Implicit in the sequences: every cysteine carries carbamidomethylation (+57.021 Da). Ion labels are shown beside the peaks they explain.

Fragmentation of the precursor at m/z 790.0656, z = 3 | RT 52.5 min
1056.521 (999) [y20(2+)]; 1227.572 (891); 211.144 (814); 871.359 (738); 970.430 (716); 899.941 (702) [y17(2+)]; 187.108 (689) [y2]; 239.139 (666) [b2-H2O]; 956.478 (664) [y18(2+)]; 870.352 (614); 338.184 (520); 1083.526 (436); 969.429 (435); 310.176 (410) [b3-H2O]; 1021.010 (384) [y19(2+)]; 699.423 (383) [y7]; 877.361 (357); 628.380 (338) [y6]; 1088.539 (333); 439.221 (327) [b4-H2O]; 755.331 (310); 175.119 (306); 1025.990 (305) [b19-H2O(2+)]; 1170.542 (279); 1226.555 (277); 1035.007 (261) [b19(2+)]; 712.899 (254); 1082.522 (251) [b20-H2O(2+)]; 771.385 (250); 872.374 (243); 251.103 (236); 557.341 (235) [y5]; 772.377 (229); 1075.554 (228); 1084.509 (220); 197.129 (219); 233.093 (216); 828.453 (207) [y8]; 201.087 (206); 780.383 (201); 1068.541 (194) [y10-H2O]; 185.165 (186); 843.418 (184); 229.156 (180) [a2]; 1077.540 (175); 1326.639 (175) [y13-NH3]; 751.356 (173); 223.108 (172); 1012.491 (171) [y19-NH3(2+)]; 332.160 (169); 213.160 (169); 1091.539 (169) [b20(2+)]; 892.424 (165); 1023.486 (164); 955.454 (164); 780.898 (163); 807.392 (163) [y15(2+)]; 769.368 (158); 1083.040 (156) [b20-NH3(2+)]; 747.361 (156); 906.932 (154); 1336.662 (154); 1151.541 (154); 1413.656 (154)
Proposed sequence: [Acetyl]-TLAEINANRADAEEEAATRIPA
Probability correct: 0.60
Other possibilities: other (confidence 0.40)
Neutral mass: 2367.175 Da

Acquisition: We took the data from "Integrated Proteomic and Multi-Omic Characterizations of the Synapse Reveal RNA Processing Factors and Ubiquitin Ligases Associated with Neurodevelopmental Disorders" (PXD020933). The study covers Homo sapiens and Mus musculus. Recorded for this sample: strain: hiPSC-derived induced neurons; material: induced neurons; time: 3 weeks; extract: postsynaptic density fraction. The digest was prepared with trypsin. The peptide ions were fragmented by HCD; the mass spectrometer was Q Exactive.